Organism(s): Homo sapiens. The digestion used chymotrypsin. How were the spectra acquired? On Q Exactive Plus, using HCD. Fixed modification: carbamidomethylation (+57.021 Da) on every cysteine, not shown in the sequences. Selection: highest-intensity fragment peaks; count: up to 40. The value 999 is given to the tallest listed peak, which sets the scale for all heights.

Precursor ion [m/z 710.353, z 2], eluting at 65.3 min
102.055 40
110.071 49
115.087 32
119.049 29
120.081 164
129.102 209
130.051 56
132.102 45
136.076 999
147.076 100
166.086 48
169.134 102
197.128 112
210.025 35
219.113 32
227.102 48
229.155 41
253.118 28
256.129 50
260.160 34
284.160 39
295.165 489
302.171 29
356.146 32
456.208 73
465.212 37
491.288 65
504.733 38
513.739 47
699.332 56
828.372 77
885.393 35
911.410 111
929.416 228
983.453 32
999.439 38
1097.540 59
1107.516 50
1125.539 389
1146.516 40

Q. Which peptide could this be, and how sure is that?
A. KSPEEGAETPVYL, high

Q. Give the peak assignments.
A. 132.102 is y(1), 295.165 is y(2), 491.288 is y(4), 1107.516 is y(10), 699.332 is b(7), 828.372 is b(8), 929.416 is b(9), 465.212 is b(9)²⁺, 513.739 is b(10)²⁺, 1125.539 is b(11), 911.410 is b(9)-H2O, 456.208 is b(9)-H2O²⁺, 504.733 is b(10)-H2O²⁺, 1097.540 is a(11), 169.134 is int PV-CO, 197.128 is int PV, 227.102 is int PE, 356.146 is int PEE, 102.055 is E immonium, 136.076 is Y immonium

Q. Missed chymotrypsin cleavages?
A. Count: 1. Location: after Y12.

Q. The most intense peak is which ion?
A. The peak at m/z 136.076 is Y immonium: the immonium ion of tyrosine.

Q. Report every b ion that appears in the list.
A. b7, b8, b9, b10 and b11.